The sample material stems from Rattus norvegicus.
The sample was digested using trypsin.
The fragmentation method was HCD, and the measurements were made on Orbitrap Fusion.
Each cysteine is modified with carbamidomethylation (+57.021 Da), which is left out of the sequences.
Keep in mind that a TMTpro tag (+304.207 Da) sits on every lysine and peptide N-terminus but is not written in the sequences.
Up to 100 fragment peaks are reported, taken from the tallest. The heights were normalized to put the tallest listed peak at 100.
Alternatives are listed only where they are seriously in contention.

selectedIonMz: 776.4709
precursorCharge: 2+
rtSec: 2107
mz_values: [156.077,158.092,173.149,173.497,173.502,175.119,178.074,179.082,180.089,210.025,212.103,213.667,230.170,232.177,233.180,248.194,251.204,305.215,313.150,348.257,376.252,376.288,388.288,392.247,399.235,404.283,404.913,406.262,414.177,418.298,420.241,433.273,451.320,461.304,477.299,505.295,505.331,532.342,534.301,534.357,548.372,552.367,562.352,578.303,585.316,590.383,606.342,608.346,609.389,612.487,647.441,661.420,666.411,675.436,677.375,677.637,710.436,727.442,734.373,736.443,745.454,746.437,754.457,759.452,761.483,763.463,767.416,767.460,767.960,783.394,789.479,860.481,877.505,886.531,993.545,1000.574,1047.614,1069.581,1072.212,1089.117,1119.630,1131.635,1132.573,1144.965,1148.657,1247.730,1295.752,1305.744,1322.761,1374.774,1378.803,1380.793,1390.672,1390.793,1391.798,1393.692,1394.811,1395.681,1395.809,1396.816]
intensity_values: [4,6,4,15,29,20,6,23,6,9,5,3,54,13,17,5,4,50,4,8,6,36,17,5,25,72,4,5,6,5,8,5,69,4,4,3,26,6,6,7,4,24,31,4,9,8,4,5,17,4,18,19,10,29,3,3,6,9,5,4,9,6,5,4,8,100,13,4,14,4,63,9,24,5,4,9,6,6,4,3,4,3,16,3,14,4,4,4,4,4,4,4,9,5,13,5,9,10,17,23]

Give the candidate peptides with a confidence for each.
1. VTGLNPNTK | 0.99

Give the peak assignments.
212.103	internal NP
305.215	tag ion
313.150	internal PNT
376.288	a1
404.283	b1
451.320	y1
505.331	b2
534.357	a3
552.367	y2
562.352	b3
647.441	a4
666.411	y3
675.436	b4
745.454	y4-H2O
746.437	y4-NH3
761.483	a5
763.463	y4
767.460	precursor-H2O^2
767.960	precursor-NH3^2
789.479	b5
860.481	y5-NH3
877.505	y5
886.531	b6
1000.574	b7
1047.614	y7
1131.635	y8-NH3
1148.657	y8

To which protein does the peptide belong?
Contactin-2 (Cntn2, P22063), residues 877 to 885.

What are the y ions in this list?
y1, y2, y3, y4, y5, y7 and y8.

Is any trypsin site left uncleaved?
No site was missed.